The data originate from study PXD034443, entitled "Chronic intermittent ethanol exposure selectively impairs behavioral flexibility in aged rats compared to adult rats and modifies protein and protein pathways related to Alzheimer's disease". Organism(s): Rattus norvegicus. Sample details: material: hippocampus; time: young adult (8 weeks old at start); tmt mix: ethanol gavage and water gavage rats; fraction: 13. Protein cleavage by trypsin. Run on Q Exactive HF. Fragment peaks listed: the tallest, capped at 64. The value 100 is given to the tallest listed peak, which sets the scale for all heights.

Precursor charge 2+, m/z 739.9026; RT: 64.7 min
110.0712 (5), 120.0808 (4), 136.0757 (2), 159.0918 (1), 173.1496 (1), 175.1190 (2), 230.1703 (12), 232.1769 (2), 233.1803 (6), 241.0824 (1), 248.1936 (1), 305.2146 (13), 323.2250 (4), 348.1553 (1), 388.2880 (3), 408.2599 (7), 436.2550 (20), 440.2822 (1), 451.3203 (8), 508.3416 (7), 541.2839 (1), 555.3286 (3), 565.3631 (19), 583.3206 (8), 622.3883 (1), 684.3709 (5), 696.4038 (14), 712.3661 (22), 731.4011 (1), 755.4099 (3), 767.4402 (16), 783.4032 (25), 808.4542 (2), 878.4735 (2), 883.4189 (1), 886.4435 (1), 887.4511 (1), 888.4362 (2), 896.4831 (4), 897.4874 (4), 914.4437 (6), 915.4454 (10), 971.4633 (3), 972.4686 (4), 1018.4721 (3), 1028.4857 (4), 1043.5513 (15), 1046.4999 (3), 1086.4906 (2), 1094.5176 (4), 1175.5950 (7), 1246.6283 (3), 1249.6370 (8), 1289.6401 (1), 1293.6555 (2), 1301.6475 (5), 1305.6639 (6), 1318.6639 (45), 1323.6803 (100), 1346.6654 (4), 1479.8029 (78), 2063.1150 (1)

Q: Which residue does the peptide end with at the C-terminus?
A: Residue: lysine (K).

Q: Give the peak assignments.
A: [(451.3203, "y1"), (508.3416, "y2"), (565.3631, "y3"), (696.4038, "y4"), (767.4402, "y5"), (896.4831, "y6"), (1043.5513, "y7"), (436.2550, "b1"), (583.3206, "b2"), (712.3661, "b3"), (783.4032, "b4"), (914.4437, "b5"), (971.4633, "b6"), (1028.4857, "b7"), (878.4735, "y6-18"), (408.2599, "a1"), (555.3286, "a2"), (684.3709, "a3"), (755.4099, "a4"), (886.4435, "a5"), (348.1553, "int. FEA"), (120.0808, "imm(F)"), (305.2146, "tag ion"), (887.4511, "a5+i")]

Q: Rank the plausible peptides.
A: (tmtpro)-MFEAMGGK(tmtpro)
Reliability: 99%

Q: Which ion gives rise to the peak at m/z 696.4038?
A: The peak at m/z 696.4038 is y4: the last 4 residues (MGGK), charge 1+.

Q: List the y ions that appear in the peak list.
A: y1, y2, y3, y4, y5, y6 and y7.